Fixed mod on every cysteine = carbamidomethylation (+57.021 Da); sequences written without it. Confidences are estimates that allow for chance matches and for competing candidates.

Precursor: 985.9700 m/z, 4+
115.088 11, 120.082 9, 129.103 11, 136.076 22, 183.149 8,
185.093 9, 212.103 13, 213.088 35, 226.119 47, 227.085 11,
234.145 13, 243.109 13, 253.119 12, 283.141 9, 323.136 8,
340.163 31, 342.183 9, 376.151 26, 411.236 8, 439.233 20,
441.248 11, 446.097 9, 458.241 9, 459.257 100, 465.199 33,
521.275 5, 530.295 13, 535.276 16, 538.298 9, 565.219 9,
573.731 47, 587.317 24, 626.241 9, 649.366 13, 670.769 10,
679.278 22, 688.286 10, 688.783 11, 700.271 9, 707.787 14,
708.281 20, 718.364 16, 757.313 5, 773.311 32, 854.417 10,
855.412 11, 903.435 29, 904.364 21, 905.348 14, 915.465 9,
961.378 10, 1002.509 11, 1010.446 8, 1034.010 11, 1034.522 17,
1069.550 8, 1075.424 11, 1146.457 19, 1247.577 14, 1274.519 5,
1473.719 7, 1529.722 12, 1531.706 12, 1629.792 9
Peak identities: 459.26: y4 | 226.12: internal GAP | 340.16: internal PQN | 903.44: y9 | 587.32: y6 | 439.23: internal PQNV | 718.36: y7 | 649.37: internal PLPQNV | 234.15: y2 | 530.30: y5 | 243.11: internal GNA | 1529.72: y16 | 1034.01: y21++ | 1002.51: y10 | 129.10: y1-H2O | 441.25: y4-H2O | 342.18: internal MPL | 120.08: imm(F) | 283.14: internal GPQ | 538.30: internal PQNVV | 757.31: b7-H2O
Peptide: MPMPNGFMGNAQTGVMPLPQNVVGPQGGMVGQMGAPQSK (fairly high, 90%)
Elemental formula: C167H270N48O50S6; Theoretical neutral mass: 3939.8385 Da; Error: +3.2 ppm; Bonds covered: 9 of 38; Protein: Stromal membrane-associated protein 1 (SMAP1, Q8IYB5); Order taken from the database: M1-L18, P19-V23, G24-M29, G31-Q32, P36-Q37, S38-K39

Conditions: The sample is from Homo sapiens. The method of fragmentation was HCD.